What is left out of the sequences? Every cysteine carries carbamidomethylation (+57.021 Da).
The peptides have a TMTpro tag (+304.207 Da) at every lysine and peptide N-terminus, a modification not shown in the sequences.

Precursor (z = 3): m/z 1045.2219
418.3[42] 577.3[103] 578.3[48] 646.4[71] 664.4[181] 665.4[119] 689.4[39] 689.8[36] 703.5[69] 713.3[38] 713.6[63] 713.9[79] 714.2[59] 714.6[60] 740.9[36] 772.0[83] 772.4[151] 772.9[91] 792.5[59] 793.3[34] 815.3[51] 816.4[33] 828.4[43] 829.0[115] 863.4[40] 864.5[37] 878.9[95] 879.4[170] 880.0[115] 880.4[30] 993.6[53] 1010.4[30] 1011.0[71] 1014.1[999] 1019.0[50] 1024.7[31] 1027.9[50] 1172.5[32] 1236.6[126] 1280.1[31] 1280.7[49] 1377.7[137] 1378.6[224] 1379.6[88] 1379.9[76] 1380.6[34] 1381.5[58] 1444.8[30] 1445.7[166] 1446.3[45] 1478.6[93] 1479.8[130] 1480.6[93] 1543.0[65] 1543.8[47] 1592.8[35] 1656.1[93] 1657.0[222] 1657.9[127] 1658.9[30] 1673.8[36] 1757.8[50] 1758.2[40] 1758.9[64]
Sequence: LGLDPGSLAESVVITPSCGLAGASPAYAR
ID confidence: 0.90
Precursor mass error: -0.4 ppm
Bond coverage: 11 of 28
Source protein: Methionine synthase, vitamin-B12 independent, putative (KY5_5651, A0A291QG38)
Location: 290-318
Protein's organism: Streptomyces formicae
Order taken from the database: G2-D4, P5-V13, S17-L20, G22-A23, P25-Y27, A28-R29
Annotated peaks: 577.3 is y5+; 664.4 is y6+; 792.5 is y8+; 863.4 is y9+; 1280.7 is y13+; 1377.7 is y14+; 689.4 is y14++; 1478.6 is y15+; 418.3 is b1+; 703.5 is b4+; 1543.0 is b13+; 772.0 is b13++; 1656.1 is b14+; 879.4 is b15++; 1444.8 is b27++; 646.4 is y6-H2O+; 1673.8 is y17-NH3+; 578.3 is y5+ isotope; 793.3 is y8+ isotope; 1543.8 is b13+ isotope

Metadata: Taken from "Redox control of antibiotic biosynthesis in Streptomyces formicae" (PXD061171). The biological source of the sample is Streptomyces formicae. The sample: material: whole-cell biomass; medium: SFM agar; time: 5 days growth. Protease used: trypsin. Acquired on Orbitrap Eclipse with CID. Fragment masses are of low resolution, good to about 0.5 m/z.